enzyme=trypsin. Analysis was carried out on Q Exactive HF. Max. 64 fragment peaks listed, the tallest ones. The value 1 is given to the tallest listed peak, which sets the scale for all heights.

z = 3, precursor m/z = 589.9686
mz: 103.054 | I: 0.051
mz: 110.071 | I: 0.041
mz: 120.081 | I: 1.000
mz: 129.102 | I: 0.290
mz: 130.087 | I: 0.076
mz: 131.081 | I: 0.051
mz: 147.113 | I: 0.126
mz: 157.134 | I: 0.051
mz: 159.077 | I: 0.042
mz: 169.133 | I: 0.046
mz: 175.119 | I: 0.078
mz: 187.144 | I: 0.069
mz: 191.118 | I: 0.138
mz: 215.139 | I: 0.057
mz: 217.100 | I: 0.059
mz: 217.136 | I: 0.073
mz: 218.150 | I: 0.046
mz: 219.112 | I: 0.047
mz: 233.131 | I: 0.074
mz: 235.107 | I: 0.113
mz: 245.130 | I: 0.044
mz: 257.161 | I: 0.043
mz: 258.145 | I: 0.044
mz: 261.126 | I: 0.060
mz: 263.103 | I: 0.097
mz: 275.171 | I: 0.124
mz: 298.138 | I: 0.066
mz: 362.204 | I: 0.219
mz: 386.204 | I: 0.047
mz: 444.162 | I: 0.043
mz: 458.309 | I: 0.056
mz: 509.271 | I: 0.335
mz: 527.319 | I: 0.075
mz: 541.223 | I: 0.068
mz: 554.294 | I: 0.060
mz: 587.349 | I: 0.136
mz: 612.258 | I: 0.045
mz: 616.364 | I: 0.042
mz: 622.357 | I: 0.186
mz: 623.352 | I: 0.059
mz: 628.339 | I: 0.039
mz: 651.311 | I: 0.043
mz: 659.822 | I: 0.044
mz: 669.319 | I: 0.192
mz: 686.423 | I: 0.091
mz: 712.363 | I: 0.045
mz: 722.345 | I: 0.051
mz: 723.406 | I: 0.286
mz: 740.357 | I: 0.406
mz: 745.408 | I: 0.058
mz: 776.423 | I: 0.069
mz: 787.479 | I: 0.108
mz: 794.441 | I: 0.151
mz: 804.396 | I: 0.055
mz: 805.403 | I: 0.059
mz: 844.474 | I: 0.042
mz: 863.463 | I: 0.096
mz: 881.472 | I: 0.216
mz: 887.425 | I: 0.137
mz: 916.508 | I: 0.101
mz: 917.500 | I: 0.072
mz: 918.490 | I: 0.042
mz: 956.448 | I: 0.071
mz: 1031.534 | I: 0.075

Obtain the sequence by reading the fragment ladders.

Precursor at m/z 589.9686 and 3+, hence neutral mass 1766.884 Da.

For the y series, read from the C-terminus and start from water plus a proton (19.018):
y1 147.113: +128.095 = K
y2 218.150: +71.037 = A
y3 275.171: +57.021 = G
y4 362.204: +87.033 = S
y5 509.271: +147.067 = F
y6 622.357: +113.086 = L/I
y7 723.406: +101.049 = T
y8 794.441: +71.035 = A
y9 881.472: +87.031 = S
From the final y ion to the full peptide (MH+): 886.42 = residues left unassigned

Stepping through the b ions from the N-terminus, beginning from a proton (1.007):
b ion 554.294: +553.287 = residues left unassigned
b ion 669.319: +115.025 = D
b ion 740.357: +71.038 = A
b ion 887.425: +147.068 = F

The steps fix <gap 553.287>DAFSATLFSGAK, where a mass stands for residues that they leave open. Leu and Ile weigh the same, so both are written L.

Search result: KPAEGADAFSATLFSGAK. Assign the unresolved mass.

KPAEGA accounts for the 553.287 gap (calc. 553.286).
The peptide's calculated mass is 1766.884 Da.

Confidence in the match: 99%
Fragment ions: 120.081 (imm F), 129.102 (y1-H2O+), 130.087 (y1-NH3+), 131.081 (int. SA-CO), 147.113 (y1+), 159.077 (int. SA), 187.144 (int. TL-CO), 191.118 (int. AF-CO), 215.139 (int. TL), 218.150 (y2+), 219.112 (int. AF), 235.107 (int. FS), 257.161 (y3-H2O+), 258.145 (y3-NH3+), 275.171 (y3+), 298.138 (int. PAE), 362.204 (y4+), 509.271 (y5+), 541.223 (int. PAEGAD), 554.294 (b6+), 622.357 (y6+), 651.311 (b7-H2O+), 669.319 (b7+), 712.363 (a8+), 722.345 (b8-H2O+), 723.406 (y7+), 740.357 (b8+), 776.423 (y8-H2O+), 794.441 (y8+), 863.463 (y9-H2O+), 881.472 (y9+), 887.425 (b9+), 956.448 (b10-H2O+)
Apparently also in the isolation window: FDETVEVALR (2+), giving 175.119 (y1+), 263.103 (b2+), 458.309 (y4+), 587.349 (y5+), 686.423 (y6+), 916.508 (y8+), 1031.534 (y9+)